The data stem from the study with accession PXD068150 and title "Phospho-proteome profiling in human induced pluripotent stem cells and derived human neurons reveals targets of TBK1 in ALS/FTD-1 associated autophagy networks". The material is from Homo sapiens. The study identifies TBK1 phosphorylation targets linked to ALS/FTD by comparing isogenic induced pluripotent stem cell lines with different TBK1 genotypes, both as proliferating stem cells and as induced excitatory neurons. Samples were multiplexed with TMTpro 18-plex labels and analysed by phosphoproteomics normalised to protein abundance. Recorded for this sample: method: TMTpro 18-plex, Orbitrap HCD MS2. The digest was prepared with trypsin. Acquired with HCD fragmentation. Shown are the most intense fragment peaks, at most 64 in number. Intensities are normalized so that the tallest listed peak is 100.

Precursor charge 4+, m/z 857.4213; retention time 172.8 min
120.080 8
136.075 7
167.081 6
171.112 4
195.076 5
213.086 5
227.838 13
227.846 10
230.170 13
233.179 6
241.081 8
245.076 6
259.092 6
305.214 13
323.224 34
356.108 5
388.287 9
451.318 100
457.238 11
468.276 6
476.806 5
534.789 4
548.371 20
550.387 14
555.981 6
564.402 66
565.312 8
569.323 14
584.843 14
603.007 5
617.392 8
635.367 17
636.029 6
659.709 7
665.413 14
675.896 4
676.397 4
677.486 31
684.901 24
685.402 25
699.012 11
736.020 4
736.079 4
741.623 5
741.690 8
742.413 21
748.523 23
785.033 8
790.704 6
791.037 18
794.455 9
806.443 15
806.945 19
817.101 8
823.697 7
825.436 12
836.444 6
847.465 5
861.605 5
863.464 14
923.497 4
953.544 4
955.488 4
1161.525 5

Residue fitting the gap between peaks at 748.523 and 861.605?
Delta = 113.082; match: leucine or isoleucine (L/I) (residue mass 113.084).

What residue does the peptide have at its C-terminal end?
Lysine, K.

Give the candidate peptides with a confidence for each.
(+304.21)-SK(+304.21)QSETVDQNS(+79.97)DS(+79.97)DEM(+15.99)LAILK(+304.21) (very strong, 99%)

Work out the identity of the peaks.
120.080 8 none
136.075 7 none
167.081 6 none
171.112 4 none
195.076 5 none
213.086 5 none
227.838 13 none
227.846 10 none
230.170 13 none
233.179 6 none
241.081 8 none
245.076 6 int. DE
259.092 6 none
305.214 13 cleaved tag
323.224 34 none
356.108 5 none
388.287 9 none
451.318 100 y1
457.238 11 none
468.276 6 none
476.806 5 b3++
534.789 4 none
548.371 20 none
550.387 14 none
555.981 6 none
564.402 66 y2
565.312 8 none
569.323 14 none
584.843 14 b5++
603.007 5 none
617.392 8 none
635.367 17 b6++
636.029 6 none
659.709 7 none
665.413 14 none
675.896 4 b7-H2O++
676.397 4 b7-H2O++ isotope
677.486 31 y3
684.901 24 b7++
685.402 25 b7++ isotope
699.012 11 none
736.020 4 none
736.079 4 none
741.623 5 none
741.690 8 none
742.413 21 b8++
748.523 23 y4
785.033 8 none
790.704 6 none
791.037 18 none
794.455 9 none
806.443 15 b9++
806.945 19 b9++ isotope
817.101 8 none
823.697 7 none
825.436 12 none
836.444 6 none
847.465 5 none
861.605 5 y5
863.464 14 b10++
923.497 4 none
953.544 4 none
955.488 4 b12-H3PO4++
1161.525 5 none